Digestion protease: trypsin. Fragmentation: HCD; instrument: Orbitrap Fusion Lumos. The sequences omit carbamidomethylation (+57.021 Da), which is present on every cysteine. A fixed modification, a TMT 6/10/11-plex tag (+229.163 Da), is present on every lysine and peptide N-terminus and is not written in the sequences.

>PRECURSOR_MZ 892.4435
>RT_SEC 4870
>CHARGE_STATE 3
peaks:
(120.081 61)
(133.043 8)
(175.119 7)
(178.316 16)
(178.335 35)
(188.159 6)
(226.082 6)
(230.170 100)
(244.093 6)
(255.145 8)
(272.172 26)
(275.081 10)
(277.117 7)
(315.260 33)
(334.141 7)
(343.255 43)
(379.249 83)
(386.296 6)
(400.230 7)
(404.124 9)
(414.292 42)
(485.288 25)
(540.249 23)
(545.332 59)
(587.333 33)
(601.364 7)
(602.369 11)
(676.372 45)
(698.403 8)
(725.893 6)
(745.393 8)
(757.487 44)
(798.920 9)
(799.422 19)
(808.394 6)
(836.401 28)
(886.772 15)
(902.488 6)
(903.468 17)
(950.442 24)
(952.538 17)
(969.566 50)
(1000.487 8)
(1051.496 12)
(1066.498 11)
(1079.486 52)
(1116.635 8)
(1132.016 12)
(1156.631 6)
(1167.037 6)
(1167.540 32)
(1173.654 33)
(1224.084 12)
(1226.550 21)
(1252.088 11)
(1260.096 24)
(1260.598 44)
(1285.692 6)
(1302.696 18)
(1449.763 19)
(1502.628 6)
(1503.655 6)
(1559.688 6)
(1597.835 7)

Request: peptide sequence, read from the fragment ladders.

At charge 3+, a precursor m/z of 892.4435 gives a neutral mass of 2674.309 Da.

y ladder, starting at 19.018 for water plus a proton, read from the C-terminus:
y1 175.119: +156.101 = R
y2 272.172: +97.053 = P
y3 400.230: +128.058 = Q
y4 757.487: +357.257 = K(+229.16)
y6 969.566: +212.079 = possibly D + P
y7 1116.635: +147.069 = F
y8 1173.654: +57.019 = G
y9 1302.696: +129.042 = E
y10 1449.763: +147.067 = F
The last y ion falls 1225.55 short of MH+, which corresponds to a stretch of undetermined residues

b fragments, read from the N-terminus, starting with one proton (1.007):
b1 343.255: +342.248 = L/I with the terminal +229.16
b2 414.292: +71.037 = A
b3 545.332: +131.040 = M
b4 676.372: +131.040 = M
b5 836.401: +160.029 = C(+57.02)
b6 950.442: +114.041 = N
b7 1079.486: +129.044 = E
b8 1226.550: +147.064 = F
b ion 1559.688: +333.138 = possibly F + W

From these steps alone: LAMMCNEFFEGF[212.079 Da]KQPR. L = Leu or Ile.

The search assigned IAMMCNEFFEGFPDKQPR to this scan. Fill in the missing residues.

212.079 Da is PD, whose residues add up to 212.080.
Total: 2674.311 Da calculated, 2674.309 Da from the precursor.

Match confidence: high, 99%
Peak assignments: 230.170 = cleaved tag; 379.249 = y4(2+); 120.081 = immonium F; 545.332 = b3; 1079.486 = b7; 969.566 = y6; 676.372 = b4; 757.487 = y4; 343.255 = b1; 414.292 = b2; 587.333 = y8(2+); 315.260 = a1; 1173.654 = y8; 836.401 = b5; 272.172 = y2; 485.288 = y6(2+); 950.442 = b6; 1226.550 = b8; 1449.763 = y10; 1302.696 = y9; 952.538 = y6-NH3; 886.772 = precursor-NH3(3+); 1051.496 = a7; 275.081 = internal CN; 798.920 = y11(2+); 404.124 = internal CNE; 255.145 = y2-NH3; 1000.487 = y14(2+); 1116.635 = y7; 698.403 = internal PDKQ; 133.043 = immonium C(cam); 334.141 = internal FEG; 175.119 = y1; 400.230 = y3; 277.117 = internal EF; 1156.631 = y8-NH3; 244.093 = internal NE; 1559.688 = b11; 226.082 = internal NE-H2O; 1167.037 = y17(2+); 386.296 = a2